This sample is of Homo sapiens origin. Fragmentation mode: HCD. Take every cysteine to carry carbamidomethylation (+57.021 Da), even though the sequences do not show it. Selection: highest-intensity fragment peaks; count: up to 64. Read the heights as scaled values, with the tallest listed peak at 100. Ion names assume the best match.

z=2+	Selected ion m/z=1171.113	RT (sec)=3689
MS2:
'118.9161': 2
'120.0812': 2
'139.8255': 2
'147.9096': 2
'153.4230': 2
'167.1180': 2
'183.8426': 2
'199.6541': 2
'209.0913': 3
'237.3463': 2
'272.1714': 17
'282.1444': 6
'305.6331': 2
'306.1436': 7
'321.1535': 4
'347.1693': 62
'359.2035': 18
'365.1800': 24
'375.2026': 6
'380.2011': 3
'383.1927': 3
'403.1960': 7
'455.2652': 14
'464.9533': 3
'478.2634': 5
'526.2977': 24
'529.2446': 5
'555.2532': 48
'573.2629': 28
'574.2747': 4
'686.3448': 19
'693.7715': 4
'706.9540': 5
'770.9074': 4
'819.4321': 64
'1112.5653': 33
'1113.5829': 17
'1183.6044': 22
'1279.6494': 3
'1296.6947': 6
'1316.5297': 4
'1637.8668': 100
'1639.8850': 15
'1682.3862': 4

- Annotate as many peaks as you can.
  272.1714 is y2 +PR, 359.2035 is y3 +S, 1112.5653 is y9, 1183.6044 is y10 +A, 1296.6947 is y11 +L, 770.9074 is y13++ +PF, 1637.8668 is y14 +P, 819.4321 is y14++, 209.0913 is b2 +[-17.0265]-QP, 306.1436 is b3 +P, 403.1960 is b4 +P, 455.2652 is y4-NH3, 1279.6494 is y11-NH3, 573.2629 is b6-H2O, 686.3448 is b7-H2O, 375.2026 is a4, 282.1444 is int PPS, 383.1927 is int PPST, 526.2977 is int PPFLA, 120.0812 is Imm-F

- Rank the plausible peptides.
  [-17.0265]-QPPPSTLPPFLAPEWDLLSPR (prob. 99%)